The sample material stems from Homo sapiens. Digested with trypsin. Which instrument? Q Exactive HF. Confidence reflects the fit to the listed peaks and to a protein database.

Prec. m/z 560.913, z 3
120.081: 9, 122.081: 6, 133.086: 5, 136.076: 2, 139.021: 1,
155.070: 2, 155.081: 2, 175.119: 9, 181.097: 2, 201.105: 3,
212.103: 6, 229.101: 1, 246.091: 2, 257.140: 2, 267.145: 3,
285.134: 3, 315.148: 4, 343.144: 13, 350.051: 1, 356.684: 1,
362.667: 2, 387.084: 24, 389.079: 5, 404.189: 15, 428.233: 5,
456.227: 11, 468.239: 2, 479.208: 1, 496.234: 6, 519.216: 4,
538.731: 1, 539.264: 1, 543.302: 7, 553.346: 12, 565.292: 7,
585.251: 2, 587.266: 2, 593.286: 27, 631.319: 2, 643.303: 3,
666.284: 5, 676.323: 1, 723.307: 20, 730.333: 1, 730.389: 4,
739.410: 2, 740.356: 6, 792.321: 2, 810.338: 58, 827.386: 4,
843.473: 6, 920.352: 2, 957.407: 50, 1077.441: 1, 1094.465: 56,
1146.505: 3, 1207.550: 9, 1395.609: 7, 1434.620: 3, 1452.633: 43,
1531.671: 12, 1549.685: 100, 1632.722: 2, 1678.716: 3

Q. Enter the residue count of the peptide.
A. 15 residues.

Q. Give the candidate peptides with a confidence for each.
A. MPGGMIHFSGFDNDR
Confidence in the match: secure

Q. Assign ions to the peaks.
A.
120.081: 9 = F immonium, 122.081: 6 = none, 133.086: 5 = none, 136.076: 2 = none, 139.021: 1 = none,
155.070: 2 = none, 155.081: 2 = int PG, 175.119: 9 = y1, 181.097: 2 = none, 201.105: 3 = a2,
212.103: 6 = int PGG, 229.101: 1 = b2, 246.091: 2 = int GGM, 257.140: 2 = int HF-CO, 267.145: 3 = none,
285.134: 3 = int HF, 315.148: 4 = a4, 343.144: 13 = b4, 350.051: 1 = none, 356.684: 1 = none,
362.667: 2 = b7²⁺, 387.084: 24 = none, 389.079: 5 = none, 404.189: 15 = y3, 428.233: 5 = none,
456.227: 11 = int PGGMI, 468.239: 2 = none, 479.208: 1 = y8²⁺, 496.234: 6 = none, 519.216: 4 = y4,
538.731: 1 = y9-H2O²⁺, 539.264: 1 = none, 543.302: 7 = none, 553.346: 12 = none, 565.292: 7 = none,
585.251: 2 = none, 587.266: 2 = b6, 593.286: 27 = int PGGMIH, 631.319: 2 = none, 643.303: 3 = none,
666.284: 5 = y5, 676.323: 1 = none, 723.307: 20 = y6, 730.333: 1 = none, 730.389: 4 = none,
739.410: 2 = none, 740.356: 6 = none, 792.321: 2 = y7-H2O, 810.338: 58 = y7, 827.386: 4 = none,
843.473: 6 = none, 920.352: 2 = none, 957.407: 50 = y8, 1077.441: 1 = y9-NH3, 1094.465: 56 = y9,
1146.505: 3 = none, 1207.550: 9 = y10, 1395.609: 7 = y12, 1434.620: 3 = y13-H2O, 1452.633: 43 = y13,
1531.671: 12 = y14-H2O, 1549.685: 100 = y14, 1632.722: 2 = none, 1678.716: 3 = none

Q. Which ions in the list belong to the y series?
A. y1, y3, y4, y5, y6, y7, y8, y9, y10, y12, y13 and y14.

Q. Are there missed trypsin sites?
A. Missed cleavages: none.

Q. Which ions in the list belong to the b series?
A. b2, b4, b6 and b7.

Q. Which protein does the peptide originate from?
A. Inactive serine protease 35 (PRSS35, Q8N3Z0), residues 302 to 316.